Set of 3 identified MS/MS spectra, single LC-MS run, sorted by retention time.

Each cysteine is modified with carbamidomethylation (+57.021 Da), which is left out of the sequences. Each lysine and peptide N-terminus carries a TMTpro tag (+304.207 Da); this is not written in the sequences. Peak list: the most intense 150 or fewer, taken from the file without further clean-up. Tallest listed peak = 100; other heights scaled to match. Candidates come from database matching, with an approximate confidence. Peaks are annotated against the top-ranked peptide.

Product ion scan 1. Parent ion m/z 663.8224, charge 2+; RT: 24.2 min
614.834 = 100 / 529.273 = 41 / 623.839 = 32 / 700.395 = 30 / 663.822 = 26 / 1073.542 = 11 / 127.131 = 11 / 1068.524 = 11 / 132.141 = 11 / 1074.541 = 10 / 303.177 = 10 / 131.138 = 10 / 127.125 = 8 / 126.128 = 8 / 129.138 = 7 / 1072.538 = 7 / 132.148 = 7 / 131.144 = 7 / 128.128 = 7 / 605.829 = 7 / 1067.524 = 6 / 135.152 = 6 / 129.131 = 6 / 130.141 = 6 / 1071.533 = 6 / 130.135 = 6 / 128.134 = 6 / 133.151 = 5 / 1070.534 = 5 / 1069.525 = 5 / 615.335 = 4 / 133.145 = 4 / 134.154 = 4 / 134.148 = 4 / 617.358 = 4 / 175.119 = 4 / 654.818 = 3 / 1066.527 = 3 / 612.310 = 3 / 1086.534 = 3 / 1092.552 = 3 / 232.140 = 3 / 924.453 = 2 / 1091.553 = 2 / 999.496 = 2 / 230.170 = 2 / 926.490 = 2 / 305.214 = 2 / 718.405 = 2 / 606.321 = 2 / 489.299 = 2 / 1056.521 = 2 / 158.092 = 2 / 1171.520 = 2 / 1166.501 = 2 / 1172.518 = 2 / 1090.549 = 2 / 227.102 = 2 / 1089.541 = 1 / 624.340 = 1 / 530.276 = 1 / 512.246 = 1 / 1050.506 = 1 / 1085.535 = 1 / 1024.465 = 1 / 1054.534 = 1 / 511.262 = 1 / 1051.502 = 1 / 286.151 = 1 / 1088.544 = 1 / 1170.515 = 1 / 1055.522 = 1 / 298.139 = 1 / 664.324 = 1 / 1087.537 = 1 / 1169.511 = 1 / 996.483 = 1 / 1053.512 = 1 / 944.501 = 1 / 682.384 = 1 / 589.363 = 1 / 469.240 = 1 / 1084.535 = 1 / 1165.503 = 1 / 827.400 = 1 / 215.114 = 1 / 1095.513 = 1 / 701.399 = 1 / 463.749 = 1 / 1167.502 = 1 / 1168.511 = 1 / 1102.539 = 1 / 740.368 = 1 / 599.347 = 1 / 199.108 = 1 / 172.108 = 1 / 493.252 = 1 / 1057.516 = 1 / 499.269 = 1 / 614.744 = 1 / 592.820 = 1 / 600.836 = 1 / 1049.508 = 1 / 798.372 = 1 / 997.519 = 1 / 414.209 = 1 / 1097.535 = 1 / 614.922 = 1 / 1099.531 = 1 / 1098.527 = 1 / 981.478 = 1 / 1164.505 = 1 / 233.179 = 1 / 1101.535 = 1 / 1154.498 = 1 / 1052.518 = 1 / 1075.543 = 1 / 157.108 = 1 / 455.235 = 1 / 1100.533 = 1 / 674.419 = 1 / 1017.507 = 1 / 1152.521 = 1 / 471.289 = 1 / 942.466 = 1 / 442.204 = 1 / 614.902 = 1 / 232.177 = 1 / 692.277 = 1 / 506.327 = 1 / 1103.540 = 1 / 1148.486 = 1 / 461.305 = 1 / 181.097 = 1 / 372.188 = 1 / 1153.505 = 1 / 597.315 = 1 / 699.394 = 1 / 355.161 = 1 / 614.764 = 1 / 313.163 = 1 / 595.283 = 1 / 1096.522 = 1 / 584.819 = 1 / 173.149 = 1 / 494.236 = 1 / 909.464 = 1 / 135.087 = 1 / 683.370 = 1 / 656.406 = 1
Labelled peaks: 175.119 y1 +R, 232.140 y2 +G, 303.177 y3 +A, 529.273 y5 +PE, 489.299 b2 +PS, 617.358 b3 +Q, 798.372 b4 +T[Phospho], 1024.465 b6 +PE, 1095.513 b7 +A, 1152.521 b8 +G, 157.108 y1-H2O, 158.092 y1-NH3, 215.114 y2-NH3, 286.151 y3-NH3, 414.209 y4-H2O, 511.262 y5-H2O, 512.246 y5-NH3, 612.310 y6-H3PO4, 692.277 y6-H2O, 740.368 y7-H3PO4, 827.400 y8-H3PO4, 471.289 b2-H2O, 599.347 b3-H2O, 700.395 b4-H3PO4, 926.490 b6-H3PO4, 997.519 b7-H3PO4, 461.305 a2, 589.363 a3, 614.834 p-H3PO4^2, 654.818 p-H2O^2, 663.822 p^2, 199.108 internal PE-CO, 227.102 internal PE, 298.139 internal PEA, 355.161 internal PEAG, 305.214 tag ion, 126.128 reporter, 127.125 reporter, 127.131 reporter, 128.128 reporter, 128.134 reporter, 129.131 reporter, 129.138 reporter, 130.135 reporter, 130.141 reporter, 131.138 reporter, 131.144 reporter, 132.141 reporter, 132.148 reporter, 133.145 reporter, 133.151 reporter, 134.148 reporter, 134.154 reporter, 135.152 reporter, 530.276 y5+i, 615.335 p-H3PO4^2+i, 664.324 p^2+i, 701.399 b4-H3PO4+i, 1096.522 b7+i
Rank 1: PSQT[Phospho]PEAGR, 0.99
Elemental formula: C46[13C]7H89N14[15N]2O21P; Precursor neutral mass: 1325.630 Da; Order not shown by the fragments: P1-S2, P5-E6

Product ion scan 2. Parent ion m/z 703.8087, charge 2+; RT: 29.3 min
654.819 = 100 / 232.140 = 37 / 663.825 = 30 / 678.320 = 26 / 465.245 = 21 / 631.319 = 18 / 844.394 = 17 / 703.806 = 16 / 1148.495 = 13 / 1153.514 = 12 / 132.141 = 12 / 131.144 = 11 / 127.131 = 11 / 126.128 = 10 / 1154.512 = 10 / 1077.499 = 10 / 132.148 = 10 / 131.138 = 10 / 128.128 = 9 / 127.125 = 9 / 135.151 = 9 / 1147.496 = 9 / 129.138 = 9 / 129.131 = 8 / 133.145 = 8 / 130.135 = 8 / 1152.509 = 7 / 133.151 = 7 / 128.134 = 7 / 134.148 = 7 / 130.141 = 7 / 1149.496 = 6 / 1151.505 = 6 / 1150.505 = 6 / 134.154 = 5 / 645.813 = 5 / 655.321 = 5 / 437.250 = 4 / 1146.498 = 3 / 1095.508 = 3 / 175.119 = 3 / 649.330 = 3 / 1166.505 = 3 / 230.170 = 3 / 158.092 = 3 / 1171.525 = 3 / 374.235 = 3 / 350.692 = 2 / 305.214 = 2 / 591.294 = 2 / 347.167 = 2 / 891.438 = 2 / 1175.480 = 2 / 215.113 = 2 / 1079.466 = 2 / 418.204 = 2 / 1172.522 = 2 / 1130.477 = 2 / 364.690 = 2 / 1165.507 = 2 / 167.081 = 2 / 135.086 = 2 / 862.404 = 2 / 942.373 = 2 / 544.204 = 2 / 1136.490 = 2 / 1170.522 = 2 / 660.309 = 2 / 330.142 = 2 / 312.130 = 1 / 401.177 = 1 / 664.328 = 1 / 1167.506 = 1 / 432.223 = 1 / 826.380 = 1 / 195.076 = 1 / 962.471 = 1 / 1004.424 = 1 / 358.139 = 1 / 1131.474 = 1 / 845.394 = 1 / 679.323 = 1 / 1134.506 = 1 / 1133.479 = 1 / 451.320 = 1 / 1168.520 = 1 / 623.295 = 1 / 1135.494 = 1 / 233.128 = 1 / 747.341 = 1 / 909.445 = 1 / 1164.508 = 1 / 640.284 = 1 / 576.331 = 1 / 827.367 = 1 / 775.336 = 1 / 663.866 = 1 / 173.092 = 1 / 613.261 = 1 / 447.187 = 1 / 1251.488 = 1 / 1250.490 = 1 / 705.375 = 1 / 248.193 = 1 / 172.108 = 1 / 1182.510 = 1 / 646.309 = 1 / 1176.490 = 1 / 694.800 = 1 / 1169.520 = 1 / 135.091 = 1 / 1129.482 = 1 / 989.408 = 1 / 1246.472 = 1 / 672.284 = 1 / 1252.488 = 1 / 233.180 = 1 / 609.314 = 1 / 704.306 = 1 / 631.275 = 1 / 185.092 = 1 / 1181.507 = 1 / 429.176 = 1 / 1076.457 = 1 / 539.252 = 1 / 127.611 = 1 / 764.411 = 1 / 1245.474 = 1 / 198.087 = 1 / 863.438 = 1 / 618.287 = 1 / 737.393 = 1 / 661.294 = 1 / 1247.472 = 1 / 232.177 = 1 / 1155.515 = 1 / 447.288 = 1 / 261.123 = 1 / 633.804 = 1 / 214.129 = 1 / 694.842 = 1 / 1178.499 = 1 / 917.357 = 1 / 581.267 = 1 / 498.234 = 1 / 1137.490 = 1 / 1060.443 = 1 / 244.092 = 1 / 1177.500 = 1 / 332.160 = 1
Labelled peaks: 175.119 y1 +R, 232.140 y2 +G, 347.167 y3 +D, 418.204 y4 +A, 581.267 y5 +Y, 678.320 y6 +P, 942.373 y8 +PS[Phospho], 465.245 b1 +C, 989.408 b5, 1060.443 b6 +A, 1175.480 b7 +D, 158.092 y1-NH3, 214.129 y2-H2O, 215.113 y2-NH3, 330.142 y3-NH3, 401.177 y4-NH3, 660.309 y6-H2O, 661.294 y6-NH3, 747.341 y7-H3PO4, 844.394 y8-H3PO4, 631.319 b3-H3PO4, 891.438 b5-H3PO4, 962.471 b6-H3PO4, 1077.499 b7-H3PO4, 437.250 a1, 654.819 p-H3PO4^2, 694.800 p-H2O^2, 703.806 p^2, 233.128 internal PY-CO, 244.092 internal ADG, 261.123 internal PY, 332.160 internal PYA, 447.187 internal PYAD, 305.214 tag ion, 126.128 reporter, 127.125 reporter, 127.131 reporter, 128.128 reporter, 128.134 reporter, 129.131 reporter, 129.138 reporter, 130.135 reporter, 130.141 reporter, 131.138 reporter, 131.144 reporter, 132.141 reporter, 132.148 reporter, 133.145 reporter, 133.151 reporter, 134.148 reporter, 134.154 reporter, 135.151 reporter, 655.321 p-H3PO4^2+i, 679.323 y6+i, 704.306 p^2+i, 845.394 y8-H3PO4+i, 1176.490 b7+i, 1177.500 b7+2i, 1178.499 b7+3i
Rank 1: CPS[Phospho]PYADGR, 0.99
Elemental formula: C50[13C]7H89N14[15N]2O21PS; Precursor neutral mass: 1405.603 Da; Order not shown by the fragments: P2-S3

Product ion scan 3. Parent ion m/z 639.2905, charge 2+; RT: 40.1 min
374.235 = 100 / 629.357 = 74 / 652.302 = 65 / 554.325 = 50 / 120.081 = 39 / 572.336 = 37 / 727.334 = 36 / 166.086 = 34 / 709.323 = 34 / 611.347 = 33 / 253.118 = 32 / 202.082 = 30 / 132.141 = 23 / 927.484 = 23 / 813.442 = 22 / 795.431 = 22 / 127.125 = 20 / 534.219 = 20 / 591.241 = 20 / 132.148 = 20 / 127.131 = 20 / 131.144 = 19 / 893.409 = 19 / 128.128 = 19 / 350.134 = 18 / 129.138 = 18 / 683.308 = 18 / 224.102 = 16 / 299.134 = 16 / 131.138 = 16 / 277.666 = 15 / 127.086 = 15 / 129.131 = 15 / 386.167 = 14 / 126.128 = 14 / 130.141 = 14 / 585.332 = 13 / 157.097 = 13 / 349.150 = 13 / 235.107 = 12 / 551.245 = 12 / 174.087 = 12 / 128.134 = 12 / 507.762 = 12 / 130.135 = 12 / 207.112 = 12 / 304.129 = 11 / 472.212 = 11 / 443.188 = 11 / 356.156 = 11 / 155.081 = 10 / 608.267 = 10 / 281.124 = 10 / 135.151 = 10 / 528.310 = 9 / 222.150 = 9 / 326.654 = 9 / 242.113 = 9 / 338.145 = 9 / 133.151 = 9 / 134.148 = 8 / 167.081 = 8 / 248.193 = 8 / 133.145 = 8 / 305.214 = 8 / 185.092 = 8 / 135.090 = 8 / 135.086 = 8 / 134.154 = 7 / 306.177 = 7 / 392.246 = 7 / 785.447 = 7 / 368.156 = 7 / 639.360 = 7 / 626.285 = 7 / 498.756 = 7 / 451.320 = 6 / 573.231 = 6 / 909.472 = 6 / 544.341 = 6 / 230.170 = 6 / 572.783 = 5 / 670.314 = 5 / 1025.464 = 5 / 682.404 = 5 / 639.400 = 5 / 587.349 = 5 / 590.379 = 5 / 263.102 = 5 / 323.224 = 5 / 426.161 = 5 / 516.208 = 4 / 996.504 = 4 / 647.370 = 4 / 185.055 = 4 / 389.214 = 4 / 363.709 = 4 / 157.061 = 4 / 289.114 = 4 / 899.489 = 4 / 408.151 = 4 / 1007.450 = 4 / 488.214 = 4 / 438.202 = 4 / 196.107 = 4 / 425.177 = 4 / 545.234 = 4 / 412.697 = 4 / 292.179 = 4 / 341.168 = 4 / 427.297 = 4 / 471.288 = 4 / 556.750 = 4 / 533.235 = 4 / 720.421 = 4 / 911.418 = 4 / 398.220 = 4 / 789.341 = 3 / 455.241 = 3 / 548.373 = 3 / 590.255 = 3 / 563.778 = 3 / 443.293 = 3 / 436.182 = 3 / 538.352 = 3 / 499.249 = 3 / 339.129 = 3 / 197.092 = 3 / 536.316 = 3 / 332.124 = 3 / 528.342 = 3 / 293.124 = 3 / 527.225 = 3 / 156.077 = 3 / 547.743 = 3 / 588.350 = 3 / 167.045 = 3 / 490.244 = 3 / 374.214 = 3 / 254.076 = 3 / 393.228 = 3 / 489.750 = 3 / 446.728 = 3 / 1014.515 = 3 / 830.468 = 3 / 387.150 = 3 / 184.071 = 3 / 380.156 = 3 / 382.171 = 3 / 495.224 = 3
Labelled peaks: 166.086 y1 +F, 253.118 y2 +S, 551.245 y5 +PSN, 608.267 y6 +G, 472.212 b1 +S[Phospho], 670.314 b3 +PT, 727.334 b4 +G, 911.418 b6 +PS, 1025.464 b7 +N, 235.107 y2-H2O, 349.150 y3-H2O, 350.134 y3-NH3, 436.182 y4-H2O, 533.235 y5-H2O, 534.219 y5-NH3, 590.255 y6-H2O, 591.241 y6-NH3, 789.341 y8-NH3, 471.288 b2-H3PO4, 572.336 b3-H3PO4, 652.302 b3-H2O, 629.357 b4-H3PO4, 813.442 b6-H3PO4, 893.409 b6-H2O, 927.484 b7-H3PO4, 1007.450 b7-H2O, 1014.515 b8-H3PO4, 127.086 internal GP-CO, 155.081 internal GP, 157.097 internal PS-CO, 167.081 internal PS-H2O, 174.087 internal SN-CO, 184.071 internal SN-H2O, 185.092 internal PS, 202.082 internal SN, 224.102 internal GPS-H2O, 242.113 internal GPS, 281.124 internal PSN-H2O, 289.114 internal SNS, 299.134 internal PSN, 356.156 internal GPSN, 386.167 internal PSNS, 120.081 F immonium, 305.214 tag ion, 126.128 reporter, 127.125 reporter, 127.131 reporter, 128.128 reporter, 128.134 reporter, 129.131 reporter, 129.138 reporter, 130.135 reporter, 130.141 reporter, 131.138 reporter, 131.144 reporter, 132.141 reporter, 132.148 reporter, 133.145 reporter, 133.151 reporter, 134.148 reporter, 134.154 reporter, 135.151 reporter
Rank 1: S[Phospho]PTGPSNSF, 0.98
Elemental formula: C46[13C]7H82N11[15N]2O21P; Precursor neutral mass: 1276.566 Da; Order not shown by the fragments: P2-T3, P5-S6

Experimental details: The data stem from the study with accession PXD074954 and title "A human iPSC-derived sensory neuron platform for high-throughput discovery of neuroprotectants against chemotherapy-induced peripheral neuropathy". The biological material was derived from Homo sapiens. The study builds a human iPSC-derived sensory neuron model of paclitaxel-induced axon degeneration and screens kinase inhibitors for neuroprotection, identifying STE20 kinases (MAP4K4, MINK1, TNIK) as targets. This dataset holds the 24 high-pH reversed-phase fractions of one TMTpro 18plex phosphoproteome multiplex, in which the compared conditions are mixed within each run. SDS lysis, reduction/alkylation, methanol/chloroform precipitation, Lys-C/trypsin digestion, Fe-NTA phosphopeptide enrichment, TMTpro 18plex labelling, high-pH reversed-phase fractionation into 24 fractions, LC-MS/MS on Orbitrap Ascend. The sample was digested using trypsin. The spectra come from Orbitrap Ascend, and fragmentation was by HCD.